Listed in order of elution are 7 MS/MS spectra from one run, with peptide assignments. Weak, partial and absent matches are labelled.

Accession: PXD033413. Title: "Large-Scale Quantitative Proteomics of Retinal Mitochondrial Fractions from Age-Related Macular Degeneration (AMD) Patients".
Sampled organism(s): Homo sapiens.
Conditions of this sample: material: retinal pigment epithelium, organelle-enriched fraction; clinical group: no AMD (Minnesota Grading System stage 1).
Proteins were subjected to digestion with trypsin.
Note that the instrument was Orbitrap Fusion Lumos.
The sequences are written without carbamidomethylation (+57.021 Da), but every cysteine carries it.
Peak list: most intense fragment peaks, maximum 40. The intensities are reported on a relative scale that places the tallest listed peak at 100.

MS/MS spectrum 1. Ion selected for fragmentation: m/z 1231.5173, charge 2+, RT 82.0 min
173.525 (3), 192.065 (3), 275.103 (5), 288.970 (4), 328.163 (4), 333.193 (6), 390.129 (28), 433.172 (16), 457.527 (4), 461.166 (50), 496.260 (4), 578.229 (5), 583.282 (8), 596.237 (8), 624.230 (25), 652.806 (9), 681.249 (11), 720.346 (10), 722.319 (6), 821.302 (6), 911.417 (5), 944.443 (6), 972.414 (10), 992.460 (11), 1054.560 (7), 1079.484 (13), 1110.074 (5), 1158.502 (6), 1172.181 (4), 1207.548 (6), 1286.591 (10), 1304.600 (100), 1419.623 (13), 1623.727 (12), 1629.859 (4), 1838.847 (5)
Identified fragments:
275.103	b2
333.193	y2
390.129	b3
433.172	a4
461.166	b4
496.260	y3
583.282	y4
596.237	a5
624.230	b5
652.806	y12 2+
681.249	b6
720.346	y5
821.302	b8-H2O
992.460	y8
1079.484	y9
1207.548	y11
1286.591	y12-H2O
1304.600	y12
1419.623	y13
1623.727	y15
Proposed sequence: [Gln->pyro-Glu]-QYDAYGSAGFDPGASGSQHSYWK (0.99)
PTMs: cyclisation to pyroglutamate on the N-terminus
Precursor mass error: -1.9 ppm
Bonds covered: 15 of 22
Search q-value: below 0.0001
Residues whose order the peaks leave open: Q1-Y2, S7-A8, G9-F10, G13-A14, G16-Q18, W22-K23

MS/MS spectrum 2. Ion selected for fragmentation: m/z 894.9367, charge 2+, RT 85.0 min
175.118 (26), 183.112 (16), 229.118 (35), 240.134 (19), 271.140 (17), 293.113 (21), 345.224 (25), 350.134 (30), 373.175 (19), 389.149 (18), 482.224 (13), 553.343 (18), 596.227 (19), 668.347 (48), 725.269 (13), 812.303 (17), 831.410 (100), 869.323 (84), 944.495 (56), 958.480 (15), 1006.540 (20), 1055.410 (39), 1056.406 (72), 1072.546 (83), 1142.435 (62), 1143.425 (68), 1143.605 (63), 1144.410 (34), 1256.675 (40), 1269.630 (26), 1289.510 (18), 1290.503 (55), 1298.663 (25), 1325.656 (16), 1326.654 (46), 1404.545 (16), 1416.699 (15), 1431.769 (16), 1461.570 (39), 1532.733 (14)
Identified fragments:
175.118	y1
240.134	b3-H2O
345.224	y3
373.175	b4
389.149	int(LDC)
668.347	y6
831.410	y7
944.495	y8
958.480	b9
1072.546	y9
1143.605	y10
1256.675	y11
1416.699	y12
Proposed sequence: GSLDCLAQIYGHEGLR (0.99)
PTMs: only the fixed ones
Precursor mass error: -2.0 ppm
Bonds covered: 9 of 15
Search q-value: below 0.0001
Residues whose order the peaks leave open: G1-D4, G11-E13, G14-L15
Probably co-isolated: LDVGNFSWGSECCTR (2+, m/z 894.37): b2 229.118, y4 596.227, y5 725.269, y6 812.303, y7 869.323, y8 1055.410, y9 1142.435, y10 1289.510

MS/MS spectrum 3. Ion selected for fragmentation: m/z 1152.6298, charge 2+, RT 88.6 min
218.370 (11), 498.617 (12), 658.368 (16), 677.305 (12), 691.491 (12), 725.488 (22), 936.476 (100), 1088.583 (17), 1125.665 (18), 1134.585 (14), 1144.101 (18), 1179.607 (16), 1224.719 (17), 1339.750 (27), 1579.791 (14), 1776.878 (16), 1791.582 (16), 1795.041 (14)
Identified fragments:
725.488	y7
936.476	b17-NH3 2+
1125.665	y11
1144.101	prec-NH3 2+
1179.607	b10
1224.719	y12
1339.750	y13
1579.791	b14
Proposed sequence: FKDKDFALDVSANQPVLVAVK (0.60)

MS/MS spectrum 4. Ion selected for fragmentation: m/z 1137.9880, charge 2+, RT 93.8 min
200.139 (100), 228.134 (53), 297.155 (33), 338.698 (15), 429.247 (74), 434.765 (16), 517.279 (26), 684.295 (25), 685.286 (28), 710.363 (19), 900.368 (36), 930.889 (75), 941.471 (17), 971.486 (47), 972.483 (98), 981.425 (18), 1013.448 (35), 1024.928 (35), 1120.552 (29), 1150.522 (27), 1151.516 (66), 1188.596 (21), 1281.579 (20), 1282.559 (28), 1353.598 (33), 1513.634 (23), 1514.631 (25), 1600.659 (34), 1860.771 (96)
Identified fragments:
200.139	a2
228.134	b2
297.155	b3-H2O
684.295	y4
900.368	y6
1013.448	y7
1150.522	y8
Proposed sequence: NISTPYSCAMHLSEWYCR (0.90)
PTMs: only the fixed ones
Precursor mass error: -1.8 ppm
Bonds covered: 5 of 17
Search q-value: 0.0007
Residues whose order the peaks leave open: N1-I2, S3-M10, S13-E14, W15-R18

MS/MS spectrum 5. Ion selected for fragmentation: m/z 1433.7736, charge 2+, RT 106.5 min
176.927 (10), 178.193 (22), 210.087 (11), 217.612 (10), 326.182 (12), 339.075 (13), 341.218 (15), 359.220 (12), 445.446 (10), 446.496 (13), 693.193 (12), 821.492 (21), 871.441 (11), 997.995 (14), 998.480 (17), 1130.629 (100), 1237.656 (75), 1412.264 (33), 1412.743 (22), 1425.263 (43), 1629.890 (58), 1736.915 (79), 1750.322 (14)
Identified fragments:
341.218	b4
821.492	b8
1130.629	b11
1237.656	y11
1425.263	prec-NH3 2+
1629.890	b16
1736.915	y16
Proposed sequence: VAVAIPNRPPDAVLTDTTSLNQAALYR (0.60)

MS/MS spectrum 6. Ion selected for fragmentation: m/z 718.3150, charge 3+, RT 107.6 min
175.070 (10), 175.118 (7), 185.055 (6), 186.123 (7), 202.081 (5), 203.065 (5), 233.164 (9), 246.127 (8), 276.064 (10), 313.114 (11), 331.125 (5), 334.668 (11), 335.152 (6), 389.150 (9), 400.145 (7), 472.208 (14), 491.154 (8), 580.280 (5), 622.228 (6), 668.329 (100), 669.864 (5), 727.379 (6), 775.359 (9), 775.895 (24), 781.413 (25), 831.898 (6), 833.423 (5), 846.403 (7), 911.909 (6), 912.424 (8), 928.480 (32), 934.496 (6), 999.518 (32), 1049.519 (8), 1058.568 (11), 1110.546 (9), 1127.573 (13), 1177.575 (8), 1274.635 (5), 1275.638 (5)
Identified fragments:
175.070	a2
175.118	y1
185.055	b2-H2O
203.065	b2
276.064	int(DC)
313.114	b3-H2O
331.125	b3
334.668	y5 2+
335.152	y2
389.150	int(CID)
472.208	y3
491.154	b4
668.329	y5
775.359	y12 2+
781.413	y6
831.898	y13 2+
911.909	y14 2+
928.480	y7
999.518	y8
1110.546	y9-NH3
1127.573	y9
1274.635	y10
1275.638	y10 M+1
Proposed sequence: DSQCIDCFQAFLPVHCR (0.99)
PTMs: only the fixed ones
Precursor mass error: -2.6 ppm
Bonds covered: 13 of 16
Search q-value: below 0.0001
Residues whose order the peaks leave open: D1-S2, D6-C7, P13-V14

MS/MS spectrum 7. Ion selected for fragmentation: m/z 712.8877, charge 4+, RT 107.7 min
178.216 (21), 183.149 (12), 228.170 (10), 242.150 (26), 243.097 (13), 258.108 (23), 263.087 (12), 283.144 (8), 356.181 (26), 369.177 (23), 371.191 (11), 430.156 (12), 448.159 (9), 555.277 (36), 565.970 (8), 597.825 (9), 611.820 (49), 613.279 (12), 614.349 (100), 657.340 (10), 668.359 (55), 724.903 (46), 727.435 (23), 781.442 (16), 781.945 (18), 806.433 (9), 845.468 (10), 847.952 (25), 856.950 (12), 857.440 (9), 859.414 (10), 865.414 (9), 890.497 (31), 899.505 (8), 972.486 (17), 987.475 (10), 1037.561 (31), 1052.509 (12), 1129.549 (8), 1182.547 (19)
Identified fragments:
228.170	b2
369.177	int(PGVD)
371.191	int(VPSS)
614.349	y6
727.435	y7
806.433	b15 2+
847.952	b16-H2O 2+
856.950	b16 2+
890.497	y8
1037.561	y9
Proposed sequence: KVPSSLQTKPSDLETTVFYIPGVDVK (0.90)
PTMs: none
Precursor mass error: -1.9 ppm
Bonds covered: 7 of 25
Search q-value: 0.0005
Residues whose order the peaks leave open: K1-V2, P3-T15, P21-K26